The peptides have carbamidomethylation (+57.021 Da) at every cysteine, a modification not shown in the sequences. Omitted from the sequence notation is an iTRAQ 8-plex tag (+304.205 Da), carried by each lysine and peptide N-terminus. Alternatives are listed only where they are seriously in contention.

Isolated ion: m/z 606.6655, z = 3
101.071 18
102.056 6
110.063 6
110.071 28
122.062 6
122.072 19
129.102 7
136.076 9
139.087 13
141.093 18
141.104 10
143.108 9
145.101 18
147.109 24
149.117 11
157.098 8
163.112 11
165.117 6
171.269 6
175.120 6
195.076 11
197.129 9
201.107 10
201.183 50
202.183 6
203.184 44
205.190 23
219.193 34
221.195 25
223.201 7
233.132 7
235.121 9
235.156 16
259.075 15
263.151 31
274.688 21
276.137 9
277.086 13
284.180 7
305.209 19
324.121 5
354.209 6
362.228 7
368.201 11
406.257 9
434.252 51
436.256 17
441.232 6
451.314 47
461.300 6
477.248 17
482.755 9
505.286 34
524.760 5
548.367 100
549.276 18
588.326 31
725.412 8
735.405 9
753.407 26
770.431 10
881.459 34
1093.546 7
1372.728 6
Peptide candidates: {"EATFQM[Oxidation]ELPK": 0.99}
Mods: oxidation on M6
Calculated monoisotopic mass: 1816.9854 Da
Precursor error: -5.9 ppm
Share of listed intensity explained: 38%
Bond coverage: 6 of 9
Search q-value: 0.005
Residues whose order the peaks leave open: T3-F4, M6-L8
Peak labels: immonium Q 101.071 | immonium E 102.056 | y2++ 274.688 | cleaved tag 305.209 | a1+ 406.257 | b1+ 434.252 | y1+ 451.314 | b2+ 505.286 | y2+ 548.367 | b3-H2O+ 588.326 | a4+ 725.412 | b4+ 753.407 | b5+ 881.459 | b7-CH4SO+ 1093.546

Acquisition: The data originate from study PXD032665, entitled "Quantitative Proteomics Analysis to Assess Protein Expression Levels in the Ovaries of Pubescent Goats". The material is from Capra hircus. Digest: trypsin. The instrument was Q Exactive HF.